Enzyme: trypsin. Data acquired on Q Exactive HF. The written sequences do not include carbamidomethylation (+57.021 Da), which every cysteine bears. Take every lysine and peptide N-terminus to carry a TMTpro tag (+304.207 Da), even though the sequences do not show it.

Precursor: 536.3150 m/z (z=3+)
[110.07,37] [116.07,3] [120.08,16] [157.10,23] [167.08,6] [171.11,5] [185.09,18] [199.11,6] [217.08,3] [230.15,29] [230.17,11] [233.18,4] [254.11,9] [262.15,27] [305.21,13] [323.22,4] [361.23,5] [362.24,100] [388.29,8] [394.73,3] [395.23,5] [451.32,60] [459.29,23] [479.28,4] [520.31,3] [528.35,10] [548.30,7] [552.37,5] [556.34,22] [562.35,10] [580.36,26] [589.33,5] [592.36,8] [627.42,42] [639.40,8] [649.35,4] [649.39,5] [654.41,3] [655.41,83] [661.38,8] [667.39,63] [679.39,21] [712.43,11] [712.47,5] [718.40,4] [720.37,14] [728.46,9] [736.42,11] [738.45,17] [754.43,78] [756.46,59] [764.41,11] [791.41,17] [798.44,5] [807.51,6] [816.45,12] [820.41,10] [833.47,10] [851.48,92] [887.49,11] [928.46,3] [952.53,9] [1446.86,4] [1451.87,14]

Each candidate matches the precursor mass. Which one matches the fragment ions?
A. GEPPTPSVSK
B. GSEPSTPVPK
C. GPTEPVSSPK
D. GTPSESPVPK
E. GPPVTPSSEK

Candidate E. Ion types: b and y; matched: 2 for A, 2 for B, 3 for C, 2 for D and 11 for E.

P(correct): 99%
Annotation:
  451.32 y1
  580.36 y2
  667.39 y3
  754.43 y4
  851.48 y5
  952.53 y6
  362.24 b1
  459.29 b2
  556.34 b3
  655.41 b4
  756.46 b5
  562.35 y2-H2O
  649.39 y3-H2O
  736.42 y4-H2O
  833.47 y5-H2O
  738.45 b5-H2O
  528.35 a3
  627.42 a4
  728.46 a5
  157.10 internal PS-CO
  167.08 internal PS-H2O
  171.11 internal TP-CO
  185.09 internal PS
  199.11 internal TP
  217.08 internal SE
  395.23 internal PPVT
  305.21 cleaved tag